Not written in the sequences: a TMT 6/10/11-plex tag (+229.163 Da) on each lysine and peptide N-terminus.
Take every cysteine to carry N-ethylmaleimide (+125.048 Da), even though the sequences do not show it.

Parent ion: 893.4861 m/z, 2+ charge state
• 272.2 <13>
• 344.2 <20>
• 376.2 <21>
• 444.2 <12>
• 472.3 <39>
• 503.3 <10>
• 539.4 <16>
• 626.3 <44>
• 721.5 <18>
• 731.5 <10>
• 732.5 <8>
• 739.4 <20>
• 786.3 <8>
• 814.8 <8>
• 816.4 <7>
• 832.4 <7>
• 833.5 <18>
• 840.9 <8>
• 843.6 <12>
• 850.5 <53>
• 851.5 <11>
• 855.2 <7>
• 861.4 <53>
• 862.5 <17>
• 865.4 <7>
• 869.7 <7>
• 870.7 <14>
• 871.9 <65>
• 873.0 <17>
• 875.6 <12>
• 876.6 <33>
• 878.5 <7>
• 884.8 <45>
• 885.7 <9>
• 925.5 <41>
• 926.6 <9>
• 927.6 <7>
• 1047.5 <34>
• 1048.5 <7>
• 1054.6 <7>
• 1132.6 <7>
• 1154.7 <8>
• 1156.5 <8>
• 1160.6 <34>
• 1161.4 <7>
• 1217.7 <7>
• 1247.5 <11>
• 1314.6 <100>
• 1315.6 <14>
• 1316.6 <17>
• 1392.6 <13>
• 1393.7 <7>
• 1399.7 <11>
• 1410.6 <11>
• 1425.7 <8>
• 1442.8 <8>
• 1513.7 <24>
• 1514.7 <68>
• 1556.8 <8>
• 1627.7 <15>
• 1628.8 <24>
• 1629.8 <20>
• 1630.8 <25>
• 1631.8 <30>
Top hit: NQPYEWISYK - very strong
Elemental formula: C79[13C]8H126N16[15N]2O22 | Calculated mass: 1784.9503 Da | Cleavages seen: 9 of 9 | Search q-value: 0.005 | Taxon: Mus musculus | Termini: one end was not made by the enzyme | Residues the ladder does not order: none
Annotation: {"b1": 344.2, "y1": 376.2, "a2": 444.2, "b2": 472.3, "y2": 539.4, "y3": 626.3, "y4-H2O": 721.5, "y4": 739.4, "b5": 861.4, "b5+i": 862.5, "prec-H2O^2": 884.8, "y5": 925.5, "y5+i": 926.6, "b6": 1047.5, "b6+i": 1048.5, "y6": 1054.6, "a7": 1132.6, "b7": 1160.6, "b7+i": 1161.4, "y7": 1217.7, "b8": 1247.5, "y8": 1314.6, "y8+i": 1315.6, "b9-H2O": 1392.6, "b9": 1410.6, "y9-NH3": 1425.7, "y9": 1442.8}

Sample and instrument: Source species: Mus musculus. Proteolysis was carried out with trypsin. Fragmentation by CID; spectra measured on LTQ Orbitrap Velos. The fragment scans are low resolution (about ±0.5 m/z).